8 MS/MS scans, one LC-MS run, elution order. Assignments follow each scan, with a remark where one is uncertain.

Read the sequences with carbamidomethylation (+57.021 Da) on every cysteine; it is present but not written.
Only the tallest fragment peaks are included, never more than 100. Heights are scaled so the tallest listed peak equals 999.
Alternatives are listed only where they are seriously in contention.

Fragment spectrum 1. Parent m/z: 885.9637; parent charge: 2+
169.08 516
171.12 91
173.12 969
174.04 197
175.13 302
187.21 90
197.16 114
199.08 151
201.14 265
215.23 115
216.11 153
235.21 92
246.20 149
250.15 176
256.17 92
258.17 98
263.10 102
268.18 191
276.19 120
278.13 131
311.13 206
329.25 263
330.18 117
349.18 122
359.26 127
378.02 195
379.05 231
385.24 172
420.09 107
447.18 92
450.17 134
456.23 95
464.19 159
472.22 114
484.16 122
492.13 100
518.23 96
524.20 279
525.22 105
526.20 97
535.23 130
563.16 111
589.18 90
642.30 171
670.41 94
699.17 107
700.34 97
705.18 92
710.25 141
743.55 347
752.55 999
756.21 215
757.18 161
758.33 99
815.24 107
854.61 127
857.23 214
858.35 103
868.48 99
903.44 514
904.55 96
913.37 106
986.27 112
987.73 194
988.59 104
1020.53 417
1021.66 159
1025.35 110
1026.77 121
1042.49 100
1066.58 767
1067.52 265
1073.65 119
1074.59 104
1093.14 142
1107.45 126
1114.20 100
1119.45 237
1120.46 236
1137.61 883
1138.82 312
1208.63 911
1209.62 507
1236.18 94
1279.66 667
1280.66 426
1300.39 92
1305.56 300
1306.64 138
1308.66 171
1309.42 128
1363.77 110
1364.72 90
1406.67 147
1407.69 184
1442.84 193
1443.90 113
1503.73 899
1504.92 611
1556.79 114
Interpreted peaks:
y1: 175.13
a2: 187.21
b2-H2O: 197.16
b2: 215.23
y2: 246.20
b3-H2O: 311.13
b3: 329.25
y3: 359.26
a4: 464.19
y4: 472.22
b4: 492.13
a5: 535.23
b5: 563.16
y6: 642.30
y7: 743.55
b8: 868.48
y8: 903.44
y8 iso1: 904.55
y9: 1066.58
y9 iso1: 1067.52
y10: 1137.61
y11: 1208.63
y11 iso1: 1209.62
y12: 1279.66
y12 iso1: 1280.66
y13: 1442.84
y13 iso1: 1443.90
y14: 1556.79
Putative peptide: LTNYAAAYCTGLLLAR - near certain
Modifications: only the fixed ones; Share of listed intensity explained: 37%; Protein match: Large ribosomal subunit protein uL18 (RPL5, P46777); Neutral mass: 1769.913 Da

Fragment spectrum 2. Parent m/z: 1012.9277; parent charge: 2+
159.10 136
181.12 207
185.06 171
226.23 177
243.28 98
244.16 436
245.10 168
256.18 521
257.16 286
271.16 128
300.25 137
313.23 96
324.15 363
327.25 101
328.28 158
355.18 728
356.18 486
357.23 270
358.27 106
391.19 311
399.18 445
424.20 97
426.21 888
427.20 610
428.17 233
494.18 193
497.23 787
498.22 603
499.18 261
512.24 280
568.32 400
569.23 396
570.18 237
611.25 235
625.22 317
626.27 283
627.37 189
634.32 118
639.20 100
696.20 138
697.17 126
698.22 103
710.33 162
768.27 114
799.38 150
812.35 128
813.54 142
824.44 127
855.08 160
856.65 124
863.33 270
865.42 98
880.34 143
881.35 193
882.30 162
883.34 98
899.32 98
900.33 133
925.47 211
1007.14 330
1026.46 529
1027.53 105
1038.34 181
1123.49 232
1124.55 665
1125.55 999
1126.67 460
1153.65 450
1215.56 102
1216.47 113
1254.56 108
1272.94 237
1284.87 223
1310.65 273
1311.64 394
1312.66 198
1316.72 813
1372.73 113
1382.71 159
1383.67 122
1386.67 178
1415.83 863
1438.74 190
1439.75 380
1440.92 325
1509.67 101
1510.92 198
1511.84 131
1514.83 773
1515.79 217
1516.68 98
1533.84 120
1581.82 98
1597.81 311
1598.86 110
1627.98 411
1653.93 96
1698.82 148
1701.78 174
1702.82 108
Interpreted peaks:
immonium W: 159.10
b2: 324.15
y3: 391.19
a4: 611.25
y5: 634.32
b4: 639.20
y7: 863.33
b6: 900.33
y8: 1026.46
y8 iso1: 1027.53
y9: 1125.55
y9 iso1: 1126.67
y10-H2O: 1254.56
y11: 1386.67
y13: 1701.78
y13 iso1: 1702.82
Putative peptide: YCWENFVYNDNEPFK - very likely
Modifications: only the fixed ones; Share of listed intensity explained: 16%; Protein match: DNA dC->dU-editing enzyme APOBEC-3C (APOBEC3C, Q9NRW3); Neutral mass: 2023.841 Da

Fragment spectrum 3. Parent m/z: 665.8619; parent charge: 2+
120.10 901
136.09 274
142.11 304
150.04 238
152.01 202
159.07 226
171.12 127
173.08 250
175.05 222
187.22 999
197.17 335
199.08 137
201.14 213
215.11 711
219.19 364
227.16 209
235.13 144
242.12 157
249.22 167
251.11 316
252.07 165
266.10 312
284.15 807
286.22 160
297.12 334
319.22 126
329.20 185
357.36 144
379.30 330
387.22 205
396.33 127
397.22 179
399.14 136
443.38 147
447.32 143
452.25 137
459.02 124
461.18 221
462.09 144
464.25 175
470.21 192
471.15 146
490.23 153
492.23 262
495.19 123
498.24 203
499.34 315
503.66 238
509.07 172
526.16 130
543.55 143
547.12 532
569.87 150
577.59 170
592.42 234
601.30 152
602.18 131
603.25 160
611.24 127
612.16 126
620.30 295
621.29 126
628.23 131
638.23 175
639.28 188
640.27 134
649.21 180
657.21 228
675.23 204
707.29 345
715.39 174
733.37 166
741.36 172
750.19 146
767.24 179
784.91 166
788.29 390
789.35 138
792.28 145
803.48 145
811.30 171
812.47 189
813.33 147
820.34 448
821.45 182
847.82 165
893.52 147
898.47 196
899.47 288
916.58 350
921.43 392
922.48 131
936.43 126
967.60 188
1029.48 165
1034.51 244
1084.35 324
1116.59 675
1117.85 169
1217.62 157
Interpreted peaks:
immonium F: 120.10
y1: 150.04
a2: 187.22
b2-H2O: 197.17
b2: 215.11
b3-H2O: 284.15
y2: 297.12
a4: 387.22
b4-H2O: 397.22
y4: 547.12
b6-NH3: 639.28
y5: 675.23
y6: 788.29
y6 iso1: 789.35
y7: 916.58
b8: 921.43
b8 iso1: 922.48
y8: 1029.48
b9: 1034.51
y9: 1116.59
y10: 1217.62
Putative peptide: LTSLQLQHLFM - near certain
Modifications: none; Share of listed intensity explained: 35%; Protein match: CDK5 regulatory subunit-associated protein 3 (CDK5RAP3, Q96JB5); Neutral mass: 1329.709 Da

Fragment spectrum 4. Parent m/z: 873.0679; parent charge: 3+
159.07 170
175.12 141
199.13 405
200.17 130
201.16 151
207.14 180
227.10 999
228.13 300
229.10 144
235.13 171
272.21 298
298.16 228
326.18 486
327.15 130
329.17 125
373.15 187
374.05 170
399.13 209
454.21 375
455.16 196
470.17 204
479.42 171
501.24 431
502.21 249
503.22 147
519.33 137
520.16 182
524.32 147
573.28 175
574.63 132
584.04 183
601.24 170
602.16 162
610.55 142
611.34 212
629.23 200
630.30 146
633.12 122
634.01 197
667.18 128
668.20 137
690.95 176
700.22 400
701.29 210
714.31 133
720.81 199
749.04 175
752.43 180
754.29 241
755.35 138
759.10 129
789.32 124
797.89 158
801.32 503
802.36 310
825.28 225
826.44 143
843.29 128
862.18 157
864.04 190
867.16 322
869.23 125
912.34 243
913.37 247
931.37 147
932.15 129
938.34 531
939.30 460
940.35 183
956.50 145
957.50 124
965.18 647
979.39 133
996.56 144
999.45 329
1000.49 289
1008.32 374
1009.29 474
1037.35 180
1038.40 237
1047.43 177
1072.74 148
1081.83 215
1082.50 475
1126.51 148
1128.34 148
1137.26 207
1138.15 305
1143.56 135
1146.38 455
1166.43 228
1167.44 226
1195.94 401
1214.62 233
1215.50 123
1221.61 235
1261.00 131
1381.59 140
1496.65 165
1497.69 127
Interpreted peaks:
y1: 175.12
y2: 272.21
b3-H2O: 298.16
y3: 373.15
y4: 520.16
y5: 667.18
b7: 714.31
y6: 754.29
y6 iso1: 755.35
y7: 825.28
y7 iso1: 826.44
y8: 912.34
y9: 999.45
y19^2: 1009.29
y11: 1214.62
y11 iso1: 1215.50
b24^2: 1221.61
Putative peptide: DSLPDADLASCGSLSQSSASFFTPR selected as M+1 - very likely
Modifications: only the fixed ones; Share of listed intensity explained: 16%; Protein match: Pleckstrin homology-like domain family B member 2 (PHLDB2, Q86SQ0); Neutral mass: 2616.182 Da (M+1 peak)

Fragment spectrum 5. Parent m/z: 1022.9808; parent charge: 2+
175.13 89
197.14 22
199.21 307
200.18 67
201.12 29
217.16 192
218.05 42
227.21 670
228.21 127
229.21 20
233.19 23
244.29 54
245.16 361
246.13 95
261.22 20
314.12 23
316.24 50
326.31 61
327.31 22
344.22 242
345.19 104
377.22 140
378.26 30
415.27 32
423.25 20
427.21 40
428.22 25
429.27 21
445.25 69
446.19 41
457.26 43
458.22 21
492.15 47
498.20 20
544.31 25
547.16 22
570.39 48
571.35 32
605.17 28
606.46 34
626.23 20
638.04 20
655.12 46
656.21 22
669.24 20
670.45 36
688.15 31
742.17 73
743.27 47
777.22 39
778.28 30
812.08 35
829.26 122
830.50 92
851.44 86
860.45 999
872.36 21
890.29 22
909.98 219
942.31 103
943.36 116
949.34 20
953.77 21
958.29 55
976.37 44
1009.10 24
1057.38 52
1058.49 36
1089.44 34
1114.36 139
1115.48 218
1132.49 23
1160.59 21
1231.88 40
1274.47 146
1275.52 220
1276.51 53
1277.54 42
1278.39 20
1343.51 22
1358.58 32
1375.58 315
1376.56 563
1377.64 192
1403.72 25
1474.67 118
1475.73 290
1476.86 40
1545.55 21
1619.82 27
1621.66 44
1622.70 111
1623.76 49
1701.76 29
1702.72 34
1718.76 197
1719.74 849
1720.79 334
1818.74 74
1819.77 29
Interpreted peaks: -
Putative peptide: no reliable match
Neutral mass: 2043.947 Da

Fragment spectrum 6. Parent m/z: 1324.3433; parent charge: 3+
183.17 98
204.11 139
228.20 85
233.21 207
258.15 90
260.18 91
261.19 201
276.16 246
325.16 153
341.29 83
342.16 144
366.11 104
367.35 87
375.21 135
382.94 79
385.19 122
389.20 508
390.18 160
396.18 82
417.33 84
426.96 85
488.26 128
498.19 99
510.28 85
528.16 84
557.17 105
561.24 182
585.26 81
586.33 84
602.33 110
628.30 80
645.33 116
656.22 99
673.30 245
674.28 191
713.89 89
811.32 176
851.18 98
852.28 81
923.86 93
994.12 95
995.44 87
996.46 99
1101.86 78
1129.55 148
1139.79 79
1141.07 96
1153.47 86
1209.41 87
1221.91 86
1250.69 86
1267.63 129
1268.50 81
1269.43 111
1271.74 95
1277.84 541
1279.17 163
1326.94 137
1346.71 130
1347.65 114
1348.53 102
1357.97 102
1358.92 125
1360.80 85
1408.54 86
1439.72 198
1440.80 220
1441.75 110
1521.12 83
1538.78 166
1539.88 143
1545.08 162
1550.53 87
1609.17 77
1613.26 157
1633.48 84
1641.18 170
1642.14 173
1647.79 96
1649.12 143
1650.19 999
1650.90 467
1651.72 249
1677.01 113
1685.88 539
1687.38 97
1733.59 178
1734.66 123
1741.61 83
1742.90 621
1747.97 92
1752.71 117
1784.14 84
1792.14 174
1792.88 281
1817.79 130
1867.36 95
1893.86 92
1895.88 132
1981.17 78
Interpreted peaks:
a2: 233.21
y2: 260.18
b2: 261.19
y3: 375.21
b3: 389.20
b3 iso1: 390.18
b4: 488.26
y8^2: 498.19
y4: 561.24
b5-NH3: 585.26
b5: 602.33
a6: 645.33
b6-NH3 or y5-H2O: 656.22
b6: 673.30
y6: 811.32
y8: 995.44
a10: 1129.55
y10: 1139.79
y11-NH3: 1250.69
y11: 1267.63
y11 iso1: 1268.50
y23^2: 1277.84
y24^2: 1357.97
y13: 1439.72
y13 iso1: 1440.80
y14: 1538.78
y14 iso1: 1539.88
b30^2 or y29^2: 1649.12
y16-NH3: 1747.97
y17: 1893.86
Putative peptide: IFQVNAPINCVCLHPNQAELIVGDQSGAIHIWDLK selected as M+1 - likely / IFQVNAPINCVCLHPN[Deamidated]QAELIVGDQSGAIHIWDLK - long shot
Deamidation and a 13C precursor both add about 1 Da.
Protein match: Target of rapamycin complex subunit LST8 (MLST8, Q9BVC4); Neutral mass: 3970.008 Da (M+1 peak)

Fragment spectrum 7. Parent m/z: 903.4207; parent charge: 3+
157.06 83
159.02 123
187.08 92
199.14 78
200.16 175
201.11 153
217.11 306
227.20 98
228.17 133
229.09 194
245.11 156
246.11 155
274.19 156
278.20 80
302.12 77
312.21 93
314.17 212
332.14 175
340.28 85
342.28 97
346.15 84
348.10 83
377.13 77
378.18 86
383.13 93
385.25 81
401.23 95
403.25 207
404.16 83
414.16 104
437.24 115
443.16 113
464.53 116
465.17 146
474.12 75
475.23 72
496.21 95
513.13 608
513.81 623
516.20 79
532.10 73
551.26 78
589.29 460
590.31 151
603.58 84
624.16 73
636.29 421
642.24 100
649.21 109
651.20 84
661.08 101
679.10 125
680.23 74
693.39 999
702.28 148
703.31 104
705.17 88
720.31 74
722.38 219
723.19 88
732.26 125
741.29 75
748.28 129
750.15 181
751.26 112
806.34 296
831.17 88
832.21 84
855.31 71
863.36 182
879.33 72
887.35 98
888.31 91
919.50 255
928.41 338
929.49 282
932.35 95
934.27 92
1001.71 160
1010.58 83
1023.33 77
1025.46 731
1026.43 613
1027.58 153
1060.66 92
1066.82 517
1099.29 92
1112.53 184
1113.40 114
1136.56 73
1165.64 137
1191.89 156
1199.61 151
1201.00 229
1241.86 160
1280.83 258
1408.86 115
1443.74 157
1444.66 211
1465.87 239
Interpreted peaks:
a2: 159.02
b2: 187.08
y2: 278.20
b3: 302.12
y3: 377.13
b4: 403.25
y4-H2O: 474.12
y9^2: 513.13
b5-H2O: 532.10
y5: 589.29
y5 iso1: 590.31
a6: 651.20
y6: 702.28
y13^2: 722.38
b7-H2O: 732.26
b8: 863.36
y8: 928.41
b9: 1023.33
y9: 1025.46
b19^2: 1060.66
y10: 1112.53
y10 iso1: 1113.40
b10: 1136.56
y11: 1199.61
y13: 1443.74
Putative peptide: ADDTFEALCIEPFSSPPELPDVMK - near certain
Modifications: only the fixed ones; Share of listed intensity explained: 28%; Protein match: Elongin-B (ELOB, Q15370); Neutral mass: 2707.240 Da

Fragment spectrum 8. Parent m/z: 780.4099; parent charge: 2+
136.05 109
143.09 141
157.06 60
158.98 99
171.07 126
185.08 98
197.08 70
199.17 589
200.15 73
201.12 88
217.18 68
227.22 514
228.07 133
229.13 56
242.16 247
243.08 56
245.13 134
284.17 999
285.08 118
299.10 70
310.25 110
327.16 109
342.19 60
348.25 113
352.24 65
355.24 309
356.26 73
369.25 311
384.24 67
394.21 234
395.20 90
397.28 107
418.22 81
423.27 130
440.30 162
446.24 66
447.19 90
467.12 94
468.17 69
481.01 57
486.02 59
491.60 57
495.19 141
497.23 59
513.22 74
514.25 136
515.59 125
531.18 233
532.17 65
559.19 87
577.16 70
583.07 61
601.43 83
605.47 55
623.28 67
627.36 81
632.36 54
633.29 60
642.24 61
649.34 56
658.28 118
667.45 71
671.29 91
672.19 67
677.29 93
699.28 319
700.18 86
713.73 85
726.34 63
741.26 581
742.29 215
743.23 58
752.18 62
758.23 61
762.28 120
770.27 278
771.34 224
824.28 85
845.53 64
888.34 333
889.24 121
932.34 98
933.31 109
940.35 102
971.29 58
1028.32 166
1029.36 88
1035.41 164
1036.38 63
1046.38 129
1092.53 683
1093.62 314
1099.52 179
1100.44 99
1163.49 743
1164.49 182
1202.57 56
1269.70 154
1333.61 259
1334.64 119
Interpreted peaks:
a2: 199.17
b2: 227.22
b3: 284.17
a4: 369.25
y3: 394.21
b4: 397.28
a5: 440.30
a6: 497.23
y4-H2O: 513.22
y4: 531.18
y4 iso1: 532.17
b12^2: 632.36
y12^2: 667.45
y6: 741.26
y6 iso1: 742.29
y7: 888.34
y7 iso1: 889.24
y8: 1035.41
y8 iso1: 1036.38
y9: 1092.53
y9 iso1: 1093.62
y10: 1163.49
y10 iso1: 1164.49
y12: 1333.61
y12 iso1: 1334.64
Putative peptide: LLGLAGFFPLHPM[Oxidation]M - very likely / LLGLAGFFPLHPMM[Oxidation] - long shot
The doubt is over which residue is modified.
Modifications: oxidation on M13; Share of listed intensity explained: 49%; Protein match: Small ribosomal subunit protein bS16m (MRPS16, Q9Y3D3); Neutral mass: 1558.805 Da

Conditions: Species in the dataset: Homo sapiens and Human coronavirus OC43. The study maps the subcellular location of human proteins by immuno-capture of organelles and subcellular structures from HEK293 cells carrying CRISPR-introduced endogenous tags, followed by mass spectrometry. It also profiles how protein localization changes after infection with coronavirus OC43. A centrifugation-based nuclear/organelle/cytosol fractionation complements the immunoprecipitations. Peptides were generated by digestion with trypsin. MS2 spectra: HCD, acquired on Orbitrap Fusion Lumos. Fragments were measured at unit resolution, so match them within 0.5 m/z.